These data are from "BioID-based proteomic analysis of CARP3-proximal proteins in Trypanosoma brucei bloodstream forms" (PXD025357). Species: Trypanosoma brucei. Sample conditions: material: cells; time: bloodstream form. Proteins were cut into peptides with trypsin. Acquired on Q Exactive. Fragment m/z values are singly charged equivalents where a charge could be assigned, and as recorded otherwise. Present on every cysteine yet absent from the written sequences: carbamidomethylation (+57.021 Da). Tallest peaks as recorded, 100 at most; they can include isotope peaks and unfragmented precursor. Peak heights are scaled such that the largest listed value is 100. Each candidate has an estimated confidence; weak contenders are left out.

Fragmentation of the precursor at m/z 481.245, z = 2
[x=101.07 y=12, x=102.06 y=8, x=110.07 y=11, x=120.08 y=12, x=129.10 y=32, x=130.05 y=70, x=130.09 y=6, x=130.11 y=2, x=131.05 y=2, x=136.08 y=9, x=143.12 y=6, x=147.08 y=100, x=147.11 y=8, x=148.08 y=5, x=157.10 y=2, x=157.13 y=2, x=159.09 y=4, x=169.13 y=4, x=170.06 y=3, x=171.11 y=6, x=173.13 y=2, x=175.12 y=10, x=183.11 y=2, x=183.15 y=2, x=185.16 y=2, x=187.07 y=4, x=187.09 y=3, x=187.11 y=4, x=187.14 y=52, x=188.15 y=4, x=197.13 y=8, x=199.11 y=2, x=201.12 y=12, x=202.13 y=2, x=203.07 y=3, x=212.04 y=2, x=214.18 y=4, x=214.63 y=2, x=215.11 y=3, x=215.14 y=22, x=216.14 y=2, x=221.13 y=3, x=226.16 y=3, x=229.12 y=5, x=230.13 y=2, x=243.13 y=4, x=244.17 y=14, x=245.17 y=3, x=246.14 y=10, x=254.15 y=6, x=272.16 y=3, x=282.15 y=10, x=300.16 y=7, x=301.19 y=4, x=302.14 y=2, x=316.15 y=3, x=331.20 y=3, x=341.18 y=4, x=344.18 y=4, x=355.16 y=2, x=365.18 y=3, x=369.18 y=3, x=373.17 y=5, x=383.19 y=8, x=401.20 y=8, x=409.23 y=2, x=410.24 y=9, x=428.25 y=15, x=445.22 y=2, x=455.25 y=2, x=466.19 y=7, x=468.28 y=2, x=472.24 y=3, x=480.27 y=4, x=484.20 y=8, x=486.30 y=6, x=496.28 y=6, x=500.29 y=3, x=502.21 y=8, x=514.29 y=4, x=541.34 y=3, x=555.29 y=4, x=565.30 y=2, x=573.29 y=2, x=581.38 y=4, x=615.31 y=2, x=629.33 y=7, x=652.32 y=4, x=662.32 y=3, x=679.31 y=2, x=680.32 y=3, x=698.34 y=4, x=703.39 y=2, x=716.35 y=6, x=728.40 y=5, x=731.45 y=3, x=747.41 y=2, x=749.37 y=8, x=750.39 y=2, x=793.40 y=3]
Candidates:
1) TLEGLSDVQ (secure, 98%)
Mods: none | Chemical formula: C40H68N10O17 | Cleavages seen: 6 of 8 | Precursor neutral mass: 960.475 Da | Residues the ladder does not order: T1-L2, S6-D7
Fragment matches: y1 147.08, y1-NH3 130.05, a2 187.14, b2 215.14, imm Q 101.07, int. LS 201.12, int. LEG-H2O 282.15, y2 246.14, b4 401.20, b4-H2O 383.19, imm E 102.06, b2-H2O 197.13, int. LEG 300.16, a5 486.30, b7 716.35, b5-H2O 496.28, int. GL-CO 143.12, int. GL 171.11, y2-NH3 229.12, y1 iso1 148.08, int. GLSD 373.17, a2 iso1 188.15, b7-H2O 698.34, b5 514.29, int. LE 243.13, int. EG 187.07, b3 344.18, int. SD 203.07, parent-H2O++ 472.24, int. LSD 316.15, int. LS-H2O 183.11, y1-NH3 iso1 131.05, int. SDV 302.14, int. LS iso1 202.13, int. LS-CO 173.13, b2 iso1 216.14